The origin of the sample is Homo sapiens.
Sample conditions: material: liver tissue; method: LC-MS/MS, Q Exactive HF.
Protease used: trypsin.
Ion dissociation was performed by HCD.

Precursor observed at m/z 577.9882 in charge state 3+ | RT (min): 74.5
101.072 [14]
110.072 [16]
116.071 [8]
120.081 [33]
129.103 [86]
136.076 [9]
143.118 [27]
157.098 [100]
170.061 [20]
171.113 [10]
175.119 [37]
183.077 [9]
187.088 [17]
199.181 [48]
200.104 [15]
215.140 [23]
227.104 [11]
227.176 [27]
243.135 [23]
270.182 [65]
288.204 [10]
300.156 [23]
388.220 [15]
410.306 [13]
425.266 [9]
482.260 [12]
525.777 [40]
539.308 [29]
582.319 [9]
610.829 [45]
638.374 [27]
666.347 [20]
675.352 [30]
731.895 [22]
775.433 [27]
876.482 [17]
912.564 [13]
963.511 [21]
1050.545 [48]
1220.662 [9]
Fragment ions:
175.12 → y1
288.20 → y2
425.27 → y3
539.31 → y4
638.37 → y5
775.43 → y6
388.22 → y6^2+
876.48 → y7
963.51 → y8
482.26 → y8^2+
1050.55 → y9
525.78 → y9^2+
582.32 → y10^2+
1220.66 → y11
610.83 → y11^2+
675.35 → y12^2+
731.90 → y13^2+
157.10 → b1
270.18 → b2
666.35 → y12-H2O^2+
129.10 → a1
143.12 → int GI-CO
171.11 → int GI
199.18 → int LL-CO
215.14 → int LE-CO
227.18 → int LL
243.14 → int LE
300.16 → int LEG
110.07 → immonium H
Top candidate: (carb)-LLLEGISSTHVNHLR - high
Mods: carbamylation on the N-terminus | Molecular formula: C75H126N24O23 | Theoretical neutral mass: 1730.9428 Da | Matched intensity: 84% | Bonds covered: 14 of 14 | Source protein: Endophilin-B2 (SH3GLB2, Q9NR46) | Protein positions: 237-251